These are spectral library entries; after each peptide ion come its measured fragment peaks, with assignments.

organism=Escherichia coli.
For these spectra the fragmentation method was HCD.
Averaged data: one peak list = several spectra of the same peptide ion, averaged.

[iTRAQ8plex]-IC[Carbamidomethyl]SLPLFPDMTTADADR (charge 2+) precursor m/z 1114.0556
110.073 <1059>
139.088 <1759>
141.094 <1405>
141.104 <1076>
143.101 <2465>
143.111 <844>
145.101 <2942>
145.111 <1589>
147.110 <2334>
149.118 <1526>
159.093 <618>
161.112 <804>
163.112 <1175>
166.103 <891>
175.120 <9404> = y1
183.151 <926> = internal LP-CO
201.185 <3779>
203.185 <1357>
205.193 <1184>
211.146 <1365> = internal LP
213.089 <986> = internal PD
219.195 <2690>
221.197 <745>
223.202 <1008>
259.095 <1295>
261.102 <788>
273.121 <627> = y2-NH3
304.230 <1764>
305.211 <3730> = cleaved tag
323.223 <996>
358.216 <626> = internal PLF
361.187 <8276> = y3
390.302 <1820> = a1
404.284 <850>
418.297 <10000> = b1
451.320 <988>
476.210 <818> = y4
487.320 <1501>
547.250 <639> = y5
550.335 <1031> = a2
574.354 <667>
578.331 <2725> = b2
604.329 <714>
637.368 <1541> = a3
647.351 <2764> = b3-H2O
665.362 <5308> = b3
732.441 <671>
750.453 <2361> = a4
760.437 <2164> = b4-H2O
778.448 <4265> = b4
880.392 <5352> = y8
988.578 <1317> = b6
1092.473 <3804> = y10
1135.663 <1029> = b7
1239.540 <1328> = y11
1432.658 <685> = y13-NH3
1449.684 <7671> = y13
1562.766 <1061> = y14
1649.820 <939> = y15
1650.812 <1119> = y15 iso1
1809.826 <2178> = y16
1810.834 <2664> = y16 iso1
1922.930 <2090>
1923.921 <2717>
Estimated probability: 99%